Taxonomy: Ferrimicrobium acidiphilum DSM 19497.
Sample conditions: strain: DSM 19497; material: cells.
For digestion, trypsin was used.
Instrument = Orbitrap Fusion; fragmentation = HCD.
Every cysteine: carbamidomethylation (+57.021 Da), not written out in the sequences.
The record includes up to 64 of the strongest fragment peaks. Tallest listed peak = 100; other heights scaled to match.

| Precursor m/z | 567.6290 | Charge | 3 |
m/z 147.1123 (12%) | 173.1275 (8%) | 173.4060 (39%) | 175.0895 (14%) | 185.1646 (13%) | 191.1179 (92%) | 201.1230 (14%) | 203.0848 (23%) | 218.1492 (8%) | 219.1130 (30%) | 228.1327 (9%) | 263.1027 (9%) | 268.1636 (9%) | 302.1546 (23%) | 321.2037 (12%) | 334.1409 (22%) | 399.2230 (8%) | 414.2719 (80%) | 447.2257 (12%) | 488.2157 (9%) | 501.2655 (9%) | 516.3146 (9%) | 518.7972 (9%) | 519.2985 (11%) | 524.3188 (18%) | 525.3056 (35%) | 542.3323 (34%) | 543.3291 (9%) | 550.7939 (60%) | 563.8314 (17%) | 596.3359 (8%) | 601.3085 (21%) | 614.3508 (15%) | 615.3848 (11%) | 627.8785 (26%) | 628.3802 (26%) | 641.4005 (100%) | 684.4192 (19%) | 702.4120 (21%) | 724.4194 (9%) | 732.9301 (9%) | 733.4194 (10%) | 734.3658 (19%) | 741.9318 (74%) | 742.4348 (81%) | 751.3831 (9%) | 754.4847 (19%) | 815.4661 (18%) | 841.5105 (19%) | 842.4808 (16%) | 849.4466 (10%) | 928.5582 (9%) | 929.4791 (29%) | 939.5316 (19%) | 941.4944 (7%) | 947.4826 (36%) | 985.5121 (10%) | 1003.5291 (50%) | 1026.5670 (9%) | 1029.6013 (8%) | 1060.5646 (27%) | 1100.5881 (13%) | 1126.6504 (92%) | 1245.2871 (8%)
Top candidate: MAVLDAPPGM(ox)SVQQIK
Confidence: 99%
Mods: oxidation on M10 | Formula: C73H125N19O23S2 | Calculated mass: 1699.8637 Da | Precursor error: +0.9 ppm | Explained intensity: 22% | Bonds covered: 9 of 15 | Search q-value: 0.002 | Protein: Phage tail sheath protein (FEAC_28460, A0A0D8FR14) | Taxon: Ferrimicrobium acidiphilum | Measured neutral mass: 1699.865 Da | Order taken from the database: M1-A2, L4-A6, P8-G9, Q13-I15
Fragment matches: y1 = 147.1123; y4 = 516.3146; y5 = 615.3848; y6 = 702.4120; y7 = 849.4466; y9 = 1003.5291; y10 = 1100.5881; y10++ = 550.7939; b2 = 203.0848; b3 = 302.1546; b6 = 601.3085; y8-CH4SO = 842.4808; y9-CH4SO = 939.5316; y9-H2O = 985.5121; y10-CH4SO++ = 518.7972; a2 = 175.0895; y10-CH4SO++ isotope = 519.2985
Probably mixed in: AFDIKPTSSLVQPVAK [z=3] - y2 = 218.1492; b2 = 219.1130; b3 = 334.1409; y4 = 414.2719; b4 = 447.2257; y5 = 542.3323; y6 = 641.4005; y7 = 754.4847; b9 = 947.4826; y10 = 1029.6013; b10 = 1060.5646; y11 = 1126.6504